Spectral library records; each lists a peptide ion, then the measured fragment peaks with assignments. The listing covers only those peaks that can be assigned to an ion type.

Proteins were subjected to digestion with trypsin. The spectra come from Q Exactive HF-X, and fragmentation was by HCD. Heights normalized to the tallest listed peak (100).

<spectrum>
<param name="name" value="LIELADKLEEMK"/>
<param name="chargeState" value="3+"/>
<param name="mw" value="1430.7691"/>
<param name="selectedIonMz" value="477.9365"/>
<masses>199.1828 215.1416 594.3095 129.1039 278.1565 603.3149 243.1366 147.1145 227.1781 963.4920 538.7928 482.2500 892.4543 649.3296 130.0880 659.8572 104.0544 536.2442 777.4268 356.2220 1076.5782 244.1337 407.1980 446.7303 225.1261 102.0565 389.1916 157.1352 185.1308 260.1468 372.1816 518.2319</masses>
<heights>100.0 42.9 34.3 33.7 29.7 29.0 26.0 25.2 23.6 23.4 23.1 16.8 15.2 14.2 13.4 13.4 9.9 9.6 9.5 6.9 6.5 5.6 5.4 4.9 4.9 4.3 3.4 3.1 3.0 2.8 2.7 2.7</heights>
<ion>"a2" "internal IE-CO" "y10-H2O++" "y1-H2O" "y2" "y10++" "internal IE" "y1" "b2" "y8" "y9++" "y8++" "y7" "y5" "y1-NH3" "y11++" "M immonium" "y4" "y6" "b3" "y9" "internal DK" "y3" "y7++" "internal IE-H2O" "E immonium" "y3-H2O" "internal LA-CO" "internal LA" "y2-H2O" "internal LEE" "y4-H2O"</ion>
</spectrum>
Posterior probability: 99%

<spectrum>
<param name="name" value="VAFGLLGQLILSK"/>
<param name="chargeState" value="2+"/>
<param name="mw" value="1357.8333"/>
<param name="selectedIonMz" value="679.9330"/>
<masses>758.4886 120.0824 871.5765 171.1151 318.1849 1041.6759 143.1195 347.2318 389.2216 234.1470 147.1149 129.1037 412.2602 1188.7286 375.2050 488.2910 984.6517 276.1387 594.8774 199.1831 573.3982 227.1778 341.2224 1259.7889 701.4629 299.1754 205.0992</masses>
<heights>100.0 81.8 66.3 39.7 38.6 36.4 26.2 25.6 25.5 24.6 17.6 15.9 15.4 15.4 15.1 14.1 13.9 13.2 13.2 12.5 11.6 11.2 10.9 8.8 8.6 8.4 8.4</heights>
<ion>"y7" "F immonium" "y8" "b2" "b3" "y10" "a2" "y3" "internal AFGL" "y2" "y1" "y1-H2O" "internal LLGQ" "y11" "b4" "b5" "y9" "internal AFG" "y11++" "internal LL-CO" "y5" "internal LL" "internal GLLG" "y12" "y6" "internal LGQ" "internal FG"</ion>
</spectrum>
Posterior probability: 99%

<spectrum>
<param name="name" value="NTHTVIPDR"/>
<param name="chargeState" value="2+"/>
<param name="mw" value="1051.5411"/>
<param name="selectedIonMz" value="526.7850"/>
<masses>700.4075 110.0730 410.2328 175.1213 419.2377 599.3584 387.2033 518.2782 500.2895 517.7797 837.4666 353.1612 370.1770 188.1038 454.2093 460.7575 535.2673 335.1511 216.1010</masses>
<heights>100.0 76.6 73.0 57.2 56.8 48.8 38.8 30.2 27.0 25.4 23.8 15.5 14.3 13.1 12.7 11.9 10.8 10.3 7.6</heights>
<ion>"y6" "H immonium" "y7-H2O++" "y1" "y7++" "y5" "y3" "precursor-H2O++ isotope" "y4" "precursor-H2O++" "y7" "b3" "y3-NH3" "a2" "b4" "y8-H2O++" "b5-H2O" "b3-H2O" "b2"</ion>
</spectrum>
Posterior probability: 99%

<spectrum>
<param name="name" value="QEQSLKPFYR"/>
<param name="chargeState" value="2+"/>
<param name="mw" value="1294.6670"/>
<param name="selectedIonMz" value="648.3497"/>
<masses>639.8389 639.3441 582.3109 710.4069 910.5233 1038.5817 258.1107 240.1011 175.1208 823.4986 456.1788 101.0728 519.7943 510.7892 136.0771 369.1452 230.1168 241.0850 386.1730 368.1605</masses>
<heights>100.0 68.6 67.2 25.6 21.5 18.6 13.4 13.1 11.5 10.3 10.3 8.8 8.3 8.1 8.0 7.9 7.3 6.9 6.6 6.1</heights>
<ion>"precursor-NH3++" "precursor-H2O++" "y4" "y5" "y7" "y8" "b2" "b2-H2O" "y1" "y6" "b4-NH3" "a1" "y8++" "y8-H2O++" "Y immonium" "b3-NH3" "a2" "b2-NH3" "b3" "b3-H2O"</ion>
</spectrum>
Posterior probability: 99%

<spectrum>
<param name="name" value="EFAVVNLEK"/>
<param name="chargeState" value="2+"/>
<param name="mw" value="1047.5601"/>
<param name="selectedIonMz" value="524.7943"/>
<masses>602.3583 249.1265 772.4651 503.2884 701.4283 120.0825 143.1198 276.1587 330.1488 129.1040 258.1478 147.1146 171.1149 277.1220 389.2449 259.1111 214.1210 429.2187 327.2066 228.1373 130.0881 102.0567 486.2621 200.1413 348.1591 456.2494 357.1810 313.1911 384.2304</masses>
<heights>100.0 68.8 53.8 39.5 37.2 35.8 32.7 28.9 25.4 22.3 19.4 18.1 17.1 17.0 16.4 15.2 12.5 9.7 9.1 9.0 8.8 7.8 7.3 7.3 7.2 7.0 5.9 5.6 4.3</heights>
<ion>"y5" "a2" "y7" "y4" "y6" "F immonium" "internal AV-CO" "y2" "b3-H2O" "y1-H2O" "y2-H2O" "y1" "internal AV" "b2" "y3" "b2-H2O" "internal VN" "b4-H2O" "internal VNL" "internal NL" "y1-NH3" "a1" "y4-NH3" "internal NL-CO" "b3" "internal VNLE" "internal NLE" "internal VVN" "internal AVVN"</ion>
</spectrum>
Posterior probability: 99%